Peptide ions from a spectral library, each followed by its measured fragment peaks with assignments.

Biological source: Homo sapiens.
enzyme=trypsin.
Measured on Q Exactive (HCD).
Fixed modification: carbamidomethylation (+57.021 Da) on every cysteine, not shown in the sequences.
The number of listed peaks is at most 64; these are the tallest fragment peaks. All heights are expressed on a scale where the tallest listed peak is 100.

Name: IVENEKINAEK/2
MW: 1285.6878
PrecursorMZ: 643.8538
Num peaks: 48
92.017 2
102.055 4 imm(E)
110.071 8
129.102 22 y1-H2O
130.086 12 y1-NH3
147.113 34 y1
178.053 11
185.165 100 a2
201.124 3 internal VE-CO
210.024 9
213.159 63 b2
229.119 4 internal VE
244.093 9 internal EN
247.110 3
258.144 5 y2-H2O
276.155 12 y2
342.202 9 b3
347.191 8 y3
382.171 3
438.270 3
442.738 4
456.250 3 b4
461.236 20 y4
473.253 12 y8(2+)
519.770 3
528.771 27 y9-H2O(2+)
529.263 8 y9-NH3(2+)
537.775 71 y9(2+)
574.315 14 y5
578.308 3 y10-H2O(2+)
582.277 3
585.287 3 b5
587.309 64 y10(2+)
634.846 11 precursor-H2O(2+)
635.341 14 precursor-NH3(2+)
702.411 16 y6
747.763 4
799.399 5
826.464 4 b7
831.460 13 y7
928.462 10 y8-NH3
945.501 36 y8
1011.530 10
1056.537 11 y9-H2O
1057.526 18 y9-NH3
1074.540 92 y9
1140.592 8 b10
1173.622 13 y10
Estimated confidence: confident

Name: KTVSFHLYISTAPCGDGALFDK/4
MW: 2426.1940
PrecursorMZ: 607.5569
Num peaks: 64
169.133 9
175.119 5
197.128 7
230.095 15 internal PC-CO
254.150 5
258.090 15 internal PC
262.139 12 y2
277.154 5 internal LY
349.704 27
371.240 22
378.215 7
407.234 9 b7(2+)
409.208 16 y3
430.139 13 internal PCGD
474.767 7
480.251 5 b8-NH3(2+)
488.766 23 b8(2+)
502.280 31
522.293 10 y4
531.238 5 y10-H2O(2+)
531.311 6
536.796 5 b9-NH3(2+)
537.289 5
540.245 100 y10(2+)
545.308 25 b9(2+)
558.300 7
579.816 13 b10-H2O(2+)
588.825 7 b10(2+)
593.328 6 y5
601.346 15
603.073 8
603.324 8
613.329 7
615.322 7
621.336 27
630.342 26 b11-H2O(2+)
639.347 10 b11(2+)
650.350 22 y6
656.847 16
660.869 5
665.857 31 b12-H2O(2+)
674.358 6
674.863 22 b12(2+)
675.378 13
698.400 39
700.381 8 b6
712.356 7
720.871 7
721.363 7
729.874 20
755.421 43
765.373 12 y7
804.339 7
813.456 8 b7
822.397 52 y8
856.468 22
865.455 6
917.420 13
934.448 5
976.526 8 b8
982.428 30 y9
984.420 5
1079.483 24 y10
1089.611 7 b9
Estimated confidence: confident